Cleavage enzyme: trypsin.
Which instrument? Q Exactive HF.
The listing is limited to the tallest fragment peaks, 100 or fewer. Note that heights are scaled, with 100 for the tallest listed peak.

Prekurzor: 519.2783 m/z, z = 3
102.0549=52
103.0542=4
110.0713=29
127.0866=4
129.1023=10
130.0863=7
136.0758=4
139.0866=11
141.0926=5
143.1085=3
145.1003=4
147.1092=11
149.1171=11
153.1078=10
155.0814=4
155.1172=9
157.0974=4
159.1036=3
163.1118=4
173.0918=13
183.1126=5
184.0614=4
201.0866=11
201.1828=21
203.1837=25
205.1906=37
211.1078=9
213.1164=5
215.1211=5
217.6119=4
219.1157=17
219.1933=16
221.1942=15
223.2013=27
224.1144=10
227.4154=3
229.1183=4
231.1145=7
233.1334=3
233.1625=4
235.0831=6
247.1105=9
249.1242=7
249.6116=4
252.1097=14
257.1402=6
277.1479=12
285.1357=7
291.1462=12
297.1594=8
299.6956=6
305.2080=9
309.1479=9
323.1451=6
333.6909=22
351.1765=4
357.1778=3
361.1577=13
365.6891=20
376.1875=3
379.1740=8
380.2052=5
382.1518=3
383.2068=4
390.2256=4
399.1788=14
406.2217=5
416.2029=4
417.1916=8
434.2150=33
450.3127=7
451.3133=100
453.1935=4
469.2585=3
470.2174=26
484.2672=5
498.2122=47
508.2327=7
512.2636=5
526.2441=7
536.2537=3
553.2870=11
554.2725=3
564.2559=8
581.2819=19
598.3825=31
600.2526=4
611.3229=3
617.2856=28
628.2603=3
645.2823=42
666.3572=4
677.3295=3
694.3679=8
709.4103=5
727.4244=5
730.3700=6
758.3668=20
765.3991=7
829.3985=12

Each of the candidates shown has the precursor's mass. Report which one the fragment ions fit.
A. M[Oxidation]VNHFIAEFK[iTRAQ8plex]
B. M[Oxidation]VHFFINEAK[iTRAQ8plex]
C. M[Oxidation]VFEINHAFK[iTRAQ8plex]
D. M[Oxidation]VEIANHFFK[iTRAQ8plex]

Best fit: A
Matched b and y ion counts: 12 for A, 2 for B, 4 for C and 4 for D.

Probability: 0.98
Fragment ions: {"451.3133": "y1", "102.0549": "imm(E)", "498.2122": "b4", "645.2823": "b5", "434.2150": "b4-CH4SO", "598.3825": "y2", "110.0713": "imm(H)", "617.2856": "a5", "470.2174": "a4", "758.3668": "b6", "581.2819": "b5-CH4SO", "219.1157": "a2", "399.1788": "int. NHF", "361.1577": "b3", "829.3985": "b7", "247.1105": "b2", "694.3679": "b6-CH4SO", "765.3991": "b7-CH4SO", "323.1451": "b5++", "730.3700": "a6", "299.6956": "y2++", "512.2636": "int. NHFI", "727.4244": "y3", "183.1126": "b2-CH4SO", "709.4103": "y3-H2O", "351.1765": "int. VNH", "249.6116": "b4++", "469.2585": "int. HFIA", "628.2603": "b5-NH3"}